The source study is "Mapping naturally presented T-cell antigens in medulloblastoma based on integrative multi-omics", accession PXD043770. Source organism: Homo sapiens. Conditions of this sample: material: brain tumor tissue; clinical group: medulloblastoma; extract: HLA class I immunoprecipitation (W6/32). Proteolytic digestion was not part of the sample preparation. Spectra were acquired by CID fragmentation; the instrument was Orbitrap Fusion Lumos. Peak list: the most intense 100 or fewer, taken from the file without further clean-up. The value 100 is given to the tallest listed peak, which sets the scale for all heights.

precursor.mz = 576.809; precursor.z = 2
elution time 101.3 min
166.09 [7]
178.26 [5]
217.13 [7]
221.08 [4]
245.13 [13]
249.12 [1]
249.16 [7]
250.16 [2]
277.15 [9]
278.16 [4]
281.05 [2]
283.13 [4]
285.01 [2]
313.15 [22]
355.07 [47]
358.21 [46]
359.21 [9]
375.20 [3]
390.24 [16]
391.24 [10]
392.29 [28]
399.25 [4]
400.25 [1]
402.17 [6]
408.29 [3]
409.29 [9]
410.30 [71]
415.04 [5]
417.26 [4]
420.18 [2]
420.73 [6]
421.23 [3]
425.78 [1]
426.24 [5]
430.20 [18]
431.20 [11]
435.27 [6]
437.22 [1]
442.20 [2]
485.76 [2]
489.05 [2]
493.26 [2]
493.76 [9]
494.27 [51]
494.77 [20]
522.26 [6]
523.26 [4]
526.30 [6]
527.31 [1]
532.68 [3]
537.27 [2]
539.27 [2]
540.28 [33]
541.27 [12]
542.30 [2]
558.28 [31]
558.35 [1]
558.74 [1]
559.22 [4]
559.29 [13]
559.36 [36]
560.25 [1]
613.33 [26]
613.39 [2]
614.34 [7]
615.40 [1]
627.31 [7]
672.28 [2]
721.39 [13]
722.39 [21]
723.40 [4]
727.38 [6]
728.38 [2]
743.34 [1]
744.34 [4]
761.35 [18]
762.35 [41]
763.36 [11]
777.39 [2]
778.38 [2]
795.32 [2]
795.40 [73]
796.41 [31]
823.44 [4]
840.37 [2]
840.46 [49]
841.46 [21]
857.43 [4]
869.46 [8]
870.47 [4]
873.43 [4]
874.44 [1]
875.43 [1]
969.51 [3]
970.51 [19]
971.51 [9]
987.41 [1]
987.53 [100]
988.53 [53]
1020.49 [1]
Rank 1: PFIPASNLFF (uncertain, 50%); or PFLPASNLFF (uncertain, 50%)
The I/L forms fit the peaks equally well.
What each peak is, assuming the first: 166.09 y1 | 217.13 a2 | 245.13 b2 | 313.15 y2 | 358.21 b3 | 359.21 b3 isotope | 375.20 int NLF | 426.24 y3 | 523.26 y4-17 | 526.30 b5 | 527.31 b5 isotope | 540.28 y4 | 613.33 b6 | 614.34 b6 isotope | 627.31 y5 | 727.38 b7 | 728.38 b7 isotope | 777.39 y7-18 | 778.38 y7-17 | 795.40 y7 | 796.41 y7 isotope | 823.44 b8-17 | 840.46 b8 | 841.46 b8 isotope | 969.51 b9-18 | 970.51 b9-17 | 971.51 b9-17 isotope | 987.53 b9 | 988.53 b9 isotope
Probably mixed in: LYLPSFFTY/2 at m/z 575.79, with 277.15 b2 | 283.13 y2 | 390.24 b3 | 430.20 y3 | 721.39 b6 | 761.35 y6 | 874.44 y7